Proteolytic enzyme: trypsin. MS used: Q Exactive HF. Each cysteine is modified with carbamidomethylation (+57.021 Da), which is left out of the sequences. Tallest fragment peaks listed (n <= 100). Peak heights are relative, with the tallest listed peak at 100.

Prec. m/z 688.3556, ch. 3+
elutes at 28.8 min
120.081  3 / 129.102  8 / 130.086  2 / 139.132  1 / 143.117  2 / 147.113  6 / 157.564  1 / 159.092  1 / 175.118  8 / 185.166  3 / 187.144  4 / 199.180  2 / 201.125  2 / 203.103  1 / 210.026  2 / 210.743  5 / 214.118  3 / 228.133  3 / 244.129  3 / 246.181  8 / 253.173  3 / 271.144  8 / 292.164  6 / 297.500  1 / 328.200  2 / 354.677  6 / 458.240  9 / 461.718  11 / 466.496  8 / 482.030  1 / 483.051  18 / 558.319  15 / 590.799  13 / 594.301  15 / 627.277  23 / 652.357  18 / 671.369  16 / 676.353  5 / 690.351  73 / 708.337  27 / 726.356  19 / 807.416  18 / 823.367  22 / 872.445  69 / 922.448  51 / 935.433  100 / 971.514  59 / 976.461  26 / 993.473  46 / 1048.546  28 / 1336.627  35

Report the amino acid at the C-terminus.
K = lysine.

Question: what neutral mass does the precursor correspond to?
2062.045 Da, obtained as 3 × (m/z − 1.00728).

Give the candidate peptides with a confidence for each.
VATHNANVDAVVGYYKDVK
Probability: 0.99
Alternatives: none close

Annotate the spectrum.
129.102 = y1-18, 130.086 = y1-17, 143.117 = a2, 147.113 = y1, 214.118 = int. NV, 244.129 = int. KD, 246.181 = y2, 292.164 = int. YK, 354.677 = b7(2+), 461.718 = b9(2+), 594.301 = b6, 652.357 = y5, 708.337 = b7, 807.416 = b8, 872.445 = y7, 922.448 = b9, 971.514 = y8, 976.461 = b10-17, 993.473 = b10

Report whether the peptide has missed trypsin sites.
1, located after K16.